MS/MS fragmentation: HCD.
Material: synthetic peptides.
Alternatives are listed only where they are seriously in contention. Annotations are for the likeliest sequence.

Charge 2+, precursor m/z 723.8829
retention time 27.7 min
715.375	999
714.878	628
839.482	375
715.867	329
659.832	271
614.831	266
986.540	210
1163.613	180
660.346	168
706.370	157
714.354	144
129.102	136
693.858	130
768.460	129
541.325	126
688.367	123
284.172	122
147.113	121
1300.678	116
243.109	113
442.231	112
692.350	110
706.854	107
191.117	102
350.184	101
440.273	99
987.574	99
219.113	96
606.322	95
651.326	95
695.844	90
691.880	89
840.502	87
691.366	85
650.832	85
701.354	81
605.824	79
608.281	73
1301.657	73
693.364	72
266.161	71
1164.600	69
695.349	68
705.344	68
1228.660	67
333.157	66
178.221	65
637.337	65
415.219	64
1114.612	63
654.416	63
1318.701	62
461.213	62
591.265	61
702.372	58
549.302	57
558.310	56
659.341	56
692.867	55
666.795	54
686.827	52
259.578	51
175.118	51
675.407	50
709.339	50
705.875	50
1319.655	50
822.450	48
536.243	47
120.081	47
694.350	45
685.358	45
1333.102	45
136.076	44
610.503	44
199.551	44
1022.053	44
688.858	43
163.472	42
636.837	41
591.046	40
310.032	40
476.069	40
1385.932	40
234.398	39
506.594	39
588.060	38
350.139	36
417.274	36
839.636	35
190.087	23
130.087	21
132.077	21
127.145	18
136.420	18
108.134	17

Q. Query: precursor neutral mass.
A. From (m/z − 1.00728) × 2 we get 1445.751 Da.

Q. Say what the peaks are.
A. imm. F (120.081) | y1-H2O (129.102) | y1-NH3 (130.087) | y1 (147.113) | a2 (191.117) | b2 (219.113) | NQ internal (243.109) | y2-H2O (266.161) | y2 (284.172) | b3 (333.157) | y3 (440.273) | b4 (461.213) | y4 (541.325) | y9-NH3++ (549.302) | b5-NH3 (591.265) | y10-H2O++ (605.824) | y10-NH3++ (606.322) | b5 (608.281) | y10++ (614.831) | b11++ (650.832) | y5 (654.416) | y11++ (688.367) | prec-H2O++ (714.878) | prec-NH3++ (715.375) | y6 (768.460) | y7-NH3 (822.450) | y7 (839.482) | y8 (986.540) | y9 (1114.612) | b10 (1163.613) | y10 (1228.660) | b11 (1300.678)

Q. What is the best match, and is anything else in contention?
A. AFNQFANLTRHK
Confidence: 99%
Next best: none close